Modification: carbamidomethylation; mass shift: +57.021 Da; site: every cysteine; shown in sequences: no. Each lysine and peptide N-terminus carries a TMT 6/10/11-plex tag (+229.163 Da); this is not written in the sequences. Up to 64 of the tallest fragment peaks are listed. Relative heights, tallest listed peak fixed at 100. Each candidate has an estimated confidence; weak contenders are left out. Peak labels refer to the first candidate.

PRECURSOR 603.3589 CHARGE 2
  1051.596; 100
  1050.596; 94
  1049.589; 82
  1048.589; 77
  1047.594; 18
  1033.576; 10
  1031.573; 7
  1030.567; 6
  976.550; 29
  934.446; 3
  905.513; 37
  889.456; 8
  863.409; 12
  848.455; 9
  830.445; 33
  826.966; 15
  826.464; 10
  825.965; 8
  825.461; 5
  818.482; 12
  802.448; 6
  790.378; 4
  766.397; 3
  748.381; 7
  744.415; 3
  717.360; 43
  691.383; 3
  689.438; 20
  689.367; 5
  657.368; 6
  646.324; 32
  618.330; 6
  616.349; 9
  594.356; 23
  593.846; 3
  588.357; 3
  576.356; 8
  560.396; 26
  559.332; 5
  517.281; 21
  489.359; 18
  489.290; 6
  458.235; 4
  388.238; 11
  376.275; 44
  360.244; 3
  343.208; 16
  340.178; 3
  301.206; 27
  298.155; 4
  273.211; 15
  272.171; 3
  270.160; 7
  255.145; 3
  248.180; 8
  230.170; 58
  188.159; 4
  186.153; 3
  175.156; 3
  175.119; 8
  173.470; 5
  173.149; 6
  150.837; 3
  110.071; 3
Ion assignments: [(376.275, "y1 +K"), (489.359, "y2 +I"), (560.396, "y3 +A"), (689.438, "y4 +E"), (818.482, "y5 +E"), (905.513, "y6 +S"), (301.206, "b1 +A"), (388.238, "b2 +S"), (517.281, "b3 +E"), (646.324, "b4 +E"), (717.360, "b5 +A"), (830.445, "b6 +I"), (273.211, "a1"), (360.244, "a2"), (489.290, "a3"), (618.330, "a4"), (689.367, "a5"), (802.448, "a6"), (594.356, "prec-18^2"), (230.170, "whole tag")]
Peptide: ASEEAIK
Confidence in the match: firm, 99%
Modifications: only the fixed ones | Cleavages seen: 6 of 6 | Protein match: Large ribosomal subunit protein uL15/eL18 domain-containing protein (CTHT_0072180, G0SFU6) | Organism: Chaetomium thermophilum | Stretches of unproven order: none

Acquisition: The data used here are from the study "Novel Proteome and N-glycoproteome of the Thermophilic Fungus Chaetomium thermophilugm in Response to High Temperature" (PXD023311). Origin (species): Thermochaetoides thermophila. Recorded for this sample: strain: CGMCC 3.17990; material: mycelium; medium: CCM medium; time: 3 days growth; temperature: 30, 50 and 55 °C mixed in one TMT set; fraction: 6. The protein sample was treated with trypsin for digestion. The instrument was Q Exactive Plus, and the fragmentation method was HCD.